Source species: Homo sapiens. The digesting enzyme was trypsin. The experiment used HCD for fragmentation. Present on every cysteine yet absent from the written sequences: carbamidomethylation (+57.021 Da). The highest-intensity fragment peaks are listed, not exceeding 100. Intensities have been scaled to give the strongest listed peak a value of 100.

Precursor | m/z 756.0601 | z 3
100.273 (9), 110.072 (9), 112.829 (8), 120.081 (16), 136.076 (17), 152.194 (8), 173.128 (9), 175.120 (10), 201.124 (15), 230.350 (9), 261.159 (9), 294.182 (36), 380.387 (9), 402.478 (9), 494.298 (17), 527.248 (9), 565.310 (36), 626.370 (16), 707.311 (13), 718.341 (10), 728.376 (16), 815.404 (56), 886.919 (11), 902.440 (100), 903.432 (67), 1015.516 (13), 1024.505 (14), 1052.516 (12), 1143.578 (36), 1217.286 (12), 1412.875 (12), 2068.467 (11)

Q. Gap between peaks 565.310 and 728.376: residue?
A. The gap comes to 163.066. The residue that fits is tyrosine (Y), residue mass 163.063.

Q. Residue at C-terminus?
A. Residue: arginine (R).

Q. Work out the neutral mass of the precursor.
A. With 1.00728 as the proton mass, (m/z − 1.00728) × 3 = 2265.158 Da.

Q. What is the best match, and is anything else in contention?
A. {"LSPPVPSCSVVGAISSYYVQR": "99%"}

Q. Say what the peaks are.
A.
- y7, 902.440
- y6, 815.404
- int(PPV), 294.182
- y4, 565.310
- y10, 1143.578
- b5, 494.298
- imm(Y), 136.076
- y5, 728.376
- b2, 201.124
- b10, 1024.505
- y8, 1015.516
- y1, 175.120
- a2, 173.128

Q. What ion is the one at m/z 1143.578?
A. At m/z 1143.578 the ion is y10, which denotes the last 10 residues (GAISSYYVQR), charge 1+.